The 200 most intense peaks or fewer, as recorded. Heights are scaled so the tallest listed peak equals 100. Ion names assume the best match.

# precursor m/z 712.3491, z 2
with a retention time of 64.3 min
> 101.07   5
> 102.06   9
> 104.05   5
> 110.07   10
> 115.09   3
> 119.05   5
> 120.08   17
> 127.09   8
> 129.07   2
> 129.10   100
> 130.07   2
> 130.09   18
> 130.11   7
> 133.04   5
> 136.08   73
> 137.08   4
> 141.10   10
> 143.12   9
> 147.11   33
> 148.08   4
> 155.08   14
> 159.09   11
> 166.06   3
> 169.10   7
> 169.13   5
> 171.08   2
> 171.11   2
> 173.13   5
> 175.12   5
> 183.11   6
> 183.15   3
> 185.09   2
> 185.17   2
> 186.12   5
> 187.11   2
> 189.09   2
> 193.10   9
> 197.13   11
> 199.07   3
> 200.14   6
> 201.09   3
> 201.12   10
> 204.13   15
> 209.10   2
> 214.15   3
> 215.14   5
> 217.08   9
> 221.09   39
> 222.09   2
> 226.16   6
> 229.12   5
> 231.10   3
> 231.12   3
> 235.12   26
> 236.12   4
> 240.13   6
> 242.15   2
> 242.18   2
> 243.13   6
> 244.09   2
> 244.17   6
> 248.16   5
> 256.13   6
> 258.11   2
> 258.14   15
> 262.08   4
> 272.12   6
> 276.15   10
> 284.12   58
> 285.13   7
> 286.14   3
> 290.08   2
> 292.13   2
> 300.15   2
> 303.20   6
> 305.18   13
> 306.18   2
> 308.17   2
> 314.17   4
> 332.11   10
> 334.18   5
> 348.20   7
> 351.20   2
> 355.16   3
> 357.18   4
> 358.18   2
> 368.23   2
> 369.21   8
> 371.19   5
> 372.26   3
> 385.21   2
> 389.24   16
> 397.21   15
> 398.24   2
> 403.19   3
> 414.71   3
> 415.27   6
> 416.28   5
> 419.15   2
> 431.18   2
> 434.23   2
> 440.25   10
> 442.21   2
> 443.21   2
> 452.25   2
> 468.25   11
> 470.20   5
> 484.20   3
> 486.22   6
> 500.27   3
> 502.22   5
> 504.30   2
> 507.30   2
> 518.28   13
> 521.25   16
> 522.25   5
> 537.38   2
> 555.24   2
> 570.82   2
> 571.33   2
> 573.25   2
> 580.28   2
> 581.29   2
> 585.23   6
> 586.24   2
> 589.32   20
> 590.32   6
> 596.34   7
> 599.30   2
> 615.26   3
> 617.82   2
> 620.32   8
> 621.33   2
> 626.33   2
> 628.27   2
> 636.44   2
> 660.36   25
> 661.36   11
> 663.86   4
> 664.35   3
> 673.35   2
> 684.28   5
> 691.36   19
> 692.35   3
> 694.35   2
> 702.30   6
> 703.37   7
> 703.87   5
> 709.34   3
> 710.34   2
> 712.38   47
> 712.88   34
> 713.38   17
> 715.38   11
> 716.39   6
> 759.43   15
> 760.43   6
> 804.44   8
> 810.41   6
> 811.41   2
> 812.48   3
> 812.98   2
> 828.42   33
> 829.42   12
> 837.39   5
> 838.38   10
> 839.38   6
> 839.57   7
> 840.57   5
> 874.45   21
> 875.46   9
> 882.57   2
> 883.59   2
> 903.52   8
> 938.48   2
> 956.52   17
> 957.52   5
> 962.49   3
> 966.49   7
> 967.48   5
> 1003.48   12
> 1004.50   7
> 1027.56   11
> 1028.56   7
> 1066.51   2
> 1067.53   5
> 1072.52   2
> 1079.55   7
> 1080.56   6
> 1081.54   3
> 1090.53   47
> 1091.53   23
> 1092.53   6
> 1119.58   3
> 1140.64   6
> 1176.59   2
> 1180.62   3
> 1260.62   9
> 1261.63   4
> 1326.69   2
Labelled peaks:
m/z 147.11: y1 +K
m/z 276.15: y2 +E
m/z 389.24: y3 +L
m/z 518.28: y4 +E
m/z 589.32: y5 +A
m/z 660.36: y6 +A
m/z 759.43: y7 +V
m/z 874.45: y8 +D
m/z 1003.48: y9 +E
m/z 1090.53: y10 +S
m/z 1260.62: y12 +GI
m/z 221.09: b2 +YG
m/z 334.18: b3 +I
m/z 129.10: y1-H2O
m/z 130.09: y1-NH3
m/z 258.14: y2-H2O
m/z 500.27: y4-H2O
m/z 1072.52: y10-H2O
m/z 193.10: a2
m/z 242.15: VAA internal
m/z 272.12: AAE internal
m/z 286.14: DVA internal
m/z 314.17: AEL internal
m/z 332.11: SED internal
m/z 357.18: DVAA internal
m/z 371.19: VAAE internal
m/z 385.21: AAEL internal
m/z 431.18: SEDV internal
m/z 443.21: AELE internal
m/z 102.06: immonium E
m/z 136.08: immonium Y
m/z 130.11: y1-H2O+i
m/z 137.08: immonium Y+i
m/z 222.09: b2+i
m/z 590.32: y5+i
m/z 661.36: y6+i
m/z 760.43: y7+i
m/z 875.46: y8+i
m/z 1091.53: y10+i
m/z 1092.53: y10+2i
m/z 1261.63: y12+i
Peptide matches:
* YGISEDVAAELEK [very high]
Chemical formula: C62H98N14O24; Theoretical neutral mass: 1422.6878 Da; Bonds covered: 12 of 12; Stretches of unproven order: none

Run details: Source species: Dreissena polymorpha. Protein cleavage by trypsin. The mass spectrometer was Q Exactive.